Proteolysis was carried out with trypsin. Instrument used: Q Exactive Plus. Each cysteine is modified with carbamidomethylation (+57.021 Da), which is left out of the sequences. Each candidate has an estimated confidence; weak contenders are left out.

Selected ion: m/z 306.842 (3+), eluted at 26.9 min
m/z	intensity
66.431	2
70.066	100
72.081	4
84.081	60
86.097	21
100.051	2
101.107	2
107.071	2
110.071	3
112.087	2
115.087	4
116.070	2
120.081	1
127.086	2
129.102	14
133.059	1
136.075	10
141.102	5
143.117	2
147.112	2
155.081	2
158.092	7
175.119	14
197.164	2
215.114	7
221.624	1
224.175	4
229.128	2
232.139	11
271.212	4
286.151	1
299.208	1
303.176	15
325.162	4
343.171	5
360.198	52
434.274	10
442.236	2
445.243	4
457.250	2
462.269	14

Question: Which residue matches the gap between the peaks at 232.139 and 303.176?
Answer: Spacing 71.037 -> alanine (A), residue mass 71.037.

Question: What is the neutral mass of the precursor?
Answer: A neutral mass of 917.504 Da follows from (m/z − 1.00728) × 3.

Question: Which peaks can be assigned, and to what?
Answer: 175.119 y1; 232.139 y2; 303.176 y3; 360.198 y4; 457.250 y5; 229.128 y5^2; 462.269 b4; 158.092 y1-NH3; 215.114 y2-NH3; 286.151 y3-NH3; 343.171 y4-NH3; 224.175 b2-H2O; 445.243 b4-NH3; 101.107 a1; 434.274 a4; 127.086 internal GP-CO; 155.081 internal GP; 70.066 immonium P; 84.081 immonium K-NH3; 86.097 immonium L/I; 112.087 immonium R-NH3; 136.075 immonium Y

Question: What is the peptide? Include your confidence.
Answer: KIYGPGAGR
Conf.: secure, 99%
Alternative assignments: n/a

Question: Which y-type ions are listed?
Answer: y1, y2, y3, y4 and y5.